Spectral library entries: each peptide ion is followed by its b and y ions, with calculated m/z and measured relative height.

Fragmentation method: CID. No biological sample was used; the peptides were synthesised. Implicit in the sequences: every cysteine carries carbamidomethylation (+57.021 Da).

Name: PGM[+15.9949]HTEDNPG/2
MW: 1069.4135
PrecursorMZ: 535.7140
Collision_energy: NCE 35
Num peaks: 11
173.092 40 y2
287.135 13 y3
302.117 2 b3
439.176 13 b4
449.672 19 b8^2+
498.198 27 b9^2+
632.252 10 y6
669.266 8 b6
769.311 2 y7
784.293 22 b7
898.336 100 b8

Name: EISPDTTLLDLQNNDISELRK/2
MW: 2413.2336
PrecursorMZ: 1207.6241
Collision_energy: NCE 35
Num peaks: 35
416.298 8 y3
545.341 4 y4
632.373 18 y5
643.293 2 b6
665.360 2 y11^2+
744.341 4 b7
745.457 41 y6
779.415 3 y13^2+
857.425 8 b8
860.484 10 y7
886.481 8 y15^2+
937.005 91 y16^2+
970.509 9 b9
974.527 12 y8
994.518 5 y17^2+
1043.045 90 y18^2+
1085.536 19 b10
1086.561 73 y19^2+
1088.569 37 y9
1134.571 5 b20^2+
1143.103 21 y20^2+
1198.620 34 b11
1216.628 11 y10
1326.679 4 b12
1329.712 100 y11
1440.722 2 b13
1444.739 54 y12
1554.765 1 b14
1557.823 34 y13
1669.792 6 b15
1670.907 17 y14
1771.955 7 y15
1782.876 3 b16
1873.003 3 y16
1988.029 1 y17

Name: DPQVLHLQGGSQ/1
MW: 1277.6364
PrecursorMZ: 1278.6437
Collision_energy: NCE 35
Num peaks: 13
553.298 2 b5
589.294 1 y6
690.357 7 b6
726.353 13 y7
803.441 15 b7
839.437 8 y8
931.500 13 b8
938.505 5 y9
988.521 5 b9
1045.542 5 b10
1066.564 3 y10
1132.575 9 b11
1163.617 100 y11

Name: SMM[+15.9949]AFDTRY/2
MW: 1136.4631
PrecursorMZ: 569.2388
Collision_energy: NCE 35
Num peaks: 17
182.081 5 y1
219.080 10 b2
338.182 8 y2
366.115 18 b3
437.152 20 b4
439.230 33 y3
460.203 100 y7^2+
478.702 60 b8^2+
525.723 6 y8^2+
554.257 40 y4
584.221 15 b5
699.248 15 b6
701.325 48 y5
772.362 59 y6
800.295 3 b7
919.398 40 y7
956.396 18 b8

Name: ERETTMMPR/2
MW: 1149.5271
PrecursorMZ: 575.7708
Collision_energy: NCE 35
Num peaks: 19
175.119 3 y1
272.172 11 y2
286.151 6 b2
403.212 11 y3
415.194 5 b3
433.199 1 y7^2+
440.189 1 b7^2+
488.715 5 b8^2+
511.250 100 y8^2+
516.241 2 b4
534.253 14 y4
617.289 2 b5
635.300 10 y5
736.348 16 y6
748.329 8 b6
865.391 23 y7
879.370 31 b7
976.423 3 b8
1021.492 1 y8

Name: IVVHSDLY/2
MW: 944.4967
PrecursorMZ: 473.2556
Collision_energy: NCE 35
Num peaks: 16
182.081 46 y1
213.160 11 b2
225.147 2 b4^2+
295.165 5 y2
326.177 2 b6^2+
367.179 1 y6^2+
382.719 6 b7^2+
410.192 2 y3
416.714 7 y7^2+
449.287 4 b4
497.224 1 y4
634.283 2 y5
651.346 13 b6
733.352 32 y6
764.430 100 b7
832.420 8 y7

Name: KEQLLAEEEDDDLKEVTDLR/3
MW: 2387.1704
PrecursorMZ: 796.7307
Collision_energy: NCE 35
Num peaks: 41
258.145 1 b2
288.203 33 y2
430.745 2 y7^2+
471.251 1 b8^2+
487.287 6 y8^2+
499.287 3 b4
504.278 4 y4
544.801 1 y9^2+
602.314 6 y10^2+
603.346 11 y5
612.372 8 b5
659.828 2 y11^2+
683.409 7 b6
708.312 4 b12^2+
724.349 5 y12^2+
732.389 26 y6
764.854 9 b13^2+
788.870 8 y13^2+
812.451 5 b7
828.902 1 b14^2+
853.392 8 y14^2+
860.484 7 y7
888.910 20 y15^2+
893.423 7 b15^2+
941.494 4 b8
942.957 10 b16^2+
945.452 16 y16^2+
973.568 4 y8
993.481 3 b17^2+
1001.994 10 y17^2+
1050.995 100 b18^2+
1066.024 12 y18^2+
1070.536 4 b9
1088.595 1 y9
1107.537 2 b19^2+
1130.545 29 y19^2+
1185.563 6 b10
1203.622 2 y10
1300.590 3 b11
1415.617 7 b12
1528.701 6 b13

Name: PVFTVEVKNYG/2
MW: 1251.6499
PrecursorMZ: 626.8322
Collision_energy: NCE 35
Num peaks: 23
197.128 23 b2
239.103 17 y2
344.197 33 b3
353.146 10 y3
445.245 31 b4
450.763 5 b8^2+
455.237 1 y8^2+
481.241 57 y4
507.785 12 b9^2+
528.772 10 y9^2+
544.313 38 b5
578.306 2 y10^2+
580.309 79 y5
589.316 82 b10^2+
673.356 50 b6
709.352 98 y6
772.424 58 b7
808.420 39 y7
900.519 29 b8
909.468 48 y8
1014.562 31 b9
1056.536 100 y9
1155.604 4 y10

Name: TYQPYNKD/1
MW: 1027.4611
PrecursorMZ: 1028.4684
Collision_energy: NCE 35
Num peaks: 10
376.183 4 y3
393.177 2 b3
490.230 2 b4
539.246 3 y4
636.299 100 y5
653.293 8 b5
764.357 3 y6
767.336 14 b6
895.431 24 b7
927.421 2 y7